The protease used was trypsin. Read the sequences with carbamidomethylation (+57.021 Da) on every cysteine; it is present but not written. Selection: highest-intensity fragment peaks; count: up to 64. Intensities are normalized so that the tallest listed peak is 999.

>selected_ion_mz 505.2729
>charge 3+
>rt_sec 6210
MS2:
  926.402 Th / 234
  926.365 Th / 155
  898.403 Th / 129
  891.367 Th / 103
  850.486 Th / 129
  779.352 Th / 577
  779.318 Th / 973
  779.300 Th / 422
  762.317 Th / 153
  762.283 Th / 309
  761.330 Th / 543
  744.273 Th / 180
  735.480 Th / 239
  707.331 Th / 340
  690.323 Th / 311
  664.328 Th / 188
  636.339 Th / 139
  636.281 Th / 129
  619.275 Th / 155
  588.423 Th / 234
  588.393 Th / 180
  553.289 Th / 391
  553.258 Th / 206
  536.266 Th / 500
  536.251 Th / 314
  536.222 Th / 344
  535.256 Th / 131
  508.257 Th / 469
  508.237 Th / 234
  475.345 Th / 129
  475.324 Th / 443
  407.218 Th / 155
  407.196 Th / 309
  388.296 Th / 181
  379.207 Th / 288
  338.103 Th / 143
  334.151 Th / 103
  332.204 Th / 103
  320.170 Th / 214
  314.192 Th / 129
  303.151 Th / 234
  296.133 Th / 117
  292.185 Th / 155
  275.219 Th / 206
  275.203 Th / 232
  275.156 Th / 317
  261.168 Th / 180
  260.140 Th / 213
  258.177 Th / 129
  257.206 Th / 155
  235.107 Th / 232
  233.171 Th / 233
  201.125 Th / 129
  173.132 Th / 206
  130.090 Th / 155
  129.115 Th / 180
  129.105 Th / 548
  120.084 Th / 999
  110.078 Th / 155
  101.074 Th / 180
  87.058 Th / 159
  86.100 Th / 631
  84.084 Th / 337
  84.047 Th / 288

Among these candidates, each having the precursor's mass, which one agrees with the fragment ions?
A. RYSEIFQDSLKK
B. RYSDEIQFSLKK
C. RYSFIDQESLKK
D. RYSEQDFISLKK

D fits best.

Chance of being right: 0.99
Fragment ions: 275.203 is y2; 388.296 is y3; 475.324 is y4; 735.480 is y6; 320.170 is b2; 407.196 is b3; 536.251 is b4; 779.318 is b6; 926.402 is b7; 258.177 is y2-NH3; 303.151 is b2-NH3; 761.330 is b6-H2O; 762.317 is b6-NH3; 129.115 is a1; 379.207 is a3; 898.403 is a7